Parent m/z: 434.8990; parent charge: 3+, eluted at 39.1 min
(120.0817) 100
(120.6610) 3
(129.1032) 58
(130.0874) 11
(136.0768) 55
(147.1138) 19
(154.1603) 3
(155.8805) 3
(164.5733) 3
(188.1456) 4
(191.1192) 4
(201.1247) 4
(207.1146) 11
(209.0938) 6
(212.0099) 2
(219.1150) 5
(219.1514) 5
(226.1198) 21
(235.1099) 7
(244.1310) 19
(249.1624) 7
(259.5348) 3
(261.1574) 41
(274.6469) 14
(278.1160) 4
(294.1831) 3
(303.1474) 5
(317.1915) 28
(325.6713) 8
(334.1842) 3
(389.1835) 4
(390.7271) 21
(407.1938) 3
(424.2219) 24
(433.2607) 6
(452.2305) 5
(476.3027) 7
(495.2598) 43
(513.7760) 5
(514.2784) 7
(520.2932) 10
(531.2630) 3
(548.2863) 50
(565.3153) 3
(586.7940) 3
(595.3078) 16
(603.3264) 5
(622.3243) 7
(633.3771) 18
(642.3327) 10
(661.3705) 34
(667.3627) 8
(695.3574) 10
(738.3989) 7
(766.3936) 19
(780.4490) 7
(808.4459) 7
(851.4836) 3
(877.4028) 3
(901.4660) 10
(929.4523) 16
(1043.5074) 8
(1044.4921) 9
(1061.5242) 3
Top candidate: LYRDLFAYNK
Estimated probability: 99%
Lower-ranked matches: none
Precursor error: -1.3 ppm
Share of listed intensity explained: 70%
Backbone bonds with an ion: 9 of 9
Neutral mass: 1301.675 Da
Residues whose order the peaks leave open: none
Annotation:
mz,ion
120.0817,imm. F
129.1032,y1-H2O
130.0874,y1-NH3
136.0768,imm. Y
147.1138,y1
191.1192,internal-FA-CO
207.1146,internal-AY-CO
219.1150,internal-FA
235.1099,internal-AY
244.1310,y2-NH3
249.1624,a2
261.1574,y2
274.6469,b4^2
278.1160,internal-YN
407.1938,y3-NH3
424.2219,y3
433.2607,b3
495.2598,y4
513.7760,y8^2
520.2932,a4
531.2630,b4-NH3
548.2863,b4
586.7940,y9-NH3^2
595.3078,y9^2
633.3771,a5
642.3327,y5
661.3705,b5
780.4490,a6
808.4459,b6

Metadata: enzyme=trypsin. MS2 spectra: HCD, acquired on Orbitrap Exploris 480.